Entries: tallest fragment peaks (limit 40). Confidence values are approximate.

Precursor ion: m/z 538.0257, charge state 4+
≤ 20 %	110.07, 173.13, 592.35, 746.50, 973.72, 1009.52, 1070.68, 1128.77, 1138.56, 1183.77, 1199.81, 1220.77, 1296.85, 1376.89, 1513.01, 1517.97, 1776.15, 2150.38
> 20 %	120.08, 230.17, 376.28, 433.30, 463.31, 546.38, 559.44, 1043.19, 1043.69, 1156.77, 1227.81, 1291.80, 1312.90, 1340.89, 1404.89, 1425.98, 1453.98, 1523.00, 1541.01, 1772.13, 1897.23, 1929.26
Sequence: [TMT6plex]-EIN[Deamidated]GIHDESNAFESK[TMT6plex]
Confidence in the match: fair, 75%
Peak annotations: 230.17 cleaved tag, 120.08 F immonium, 376.28 y1, 463.31 y2, 110.07 H immonium, 1009.52 b7, 1138.56 b8, 592.35 y3

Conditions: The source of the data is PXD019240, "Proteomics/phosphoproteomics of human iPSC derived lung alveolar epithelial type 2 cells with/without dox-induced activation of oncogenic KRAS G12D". Species: Homo sapiens. Sample conditions: strain: iPSC line with NKX2-1 GFP and SFTPC tdTomato reporters; material: iPSC-derived alveolar epithelial type 2 cells; genotype: doxycycline-inducible KRAS G12D in AAVS1; extract: whole proteome; tmt mix: doxycycline vs vehicle. The digest was prepared with trypsin. Data acquired on Q Exactive HF-X. The software merged each recognised isotope cluster into one peak at charge 1.